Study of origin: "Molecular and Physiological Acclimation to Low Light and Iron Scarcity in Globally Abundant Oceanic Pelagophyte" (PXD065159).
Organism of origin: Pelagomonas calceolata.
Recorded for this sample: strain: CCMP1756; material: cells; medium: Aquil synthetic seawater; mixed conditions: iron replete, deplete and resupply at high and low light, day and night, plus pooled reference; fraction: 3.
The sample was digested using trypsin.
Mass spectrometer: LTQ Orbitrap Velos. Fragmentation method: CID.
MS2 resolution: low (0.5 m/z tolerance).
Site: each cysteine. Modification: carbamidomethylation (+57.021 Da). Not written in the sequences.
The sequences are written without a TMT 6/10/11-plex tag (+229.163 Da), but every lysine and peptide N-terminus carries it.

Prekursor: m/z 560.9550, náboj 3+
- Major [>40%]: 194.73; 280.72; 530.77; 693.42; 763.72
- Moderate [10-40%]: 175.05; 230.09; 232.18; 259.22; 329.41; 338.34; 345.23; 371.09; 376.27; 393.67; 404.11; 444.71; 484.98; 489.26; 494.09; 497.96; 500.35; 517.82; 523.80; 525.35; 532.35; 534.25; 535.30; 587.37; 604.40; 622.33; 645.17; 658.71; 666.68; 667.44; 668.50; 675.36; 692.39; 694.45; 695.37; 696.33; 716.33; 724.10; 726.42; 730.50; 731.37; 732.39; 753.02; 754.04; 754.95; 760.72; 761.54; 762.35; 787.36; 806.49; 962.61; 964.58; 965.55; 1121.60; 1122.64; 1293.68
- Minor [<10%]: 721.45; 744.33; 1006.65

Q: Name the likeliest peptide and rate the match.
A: YAASALAEDGDGRR (firm, 99%)

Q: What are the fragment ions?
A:
- 175.05: y1
- 194.73: y3++
- 280.72: y5++
- 535.30: b3
- 604.40: b4-H2O
- 622.33: b4
- 645.17: y13++
- 675.36: y6
- 693.42: b5
- 694.45: b5 isotope
- 754.04: b13++
- 787.36: y7-NH3
- 806.49: b6
- 1006.65: b8
- 1121.60: b9
- 1122.64: b9 isotope
- 1293.68: b11

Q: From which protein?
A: Aspartyl/asparaginy/proline hydroxylase domain-containing protein (PECAL_4P18030, A0A8J2X4N2), residues 128 to 141.

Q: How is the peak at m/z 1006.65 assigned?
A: The ion observed at m/z 1006.65 is b8. It represents the first 8 residues (YAASALAE), charge 1+.

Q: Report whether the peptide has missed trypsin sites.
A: The missed-cleavage count is 1, with no cut after R13.

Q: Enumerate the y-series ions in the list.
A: y1, y3, y5, y6 and y13.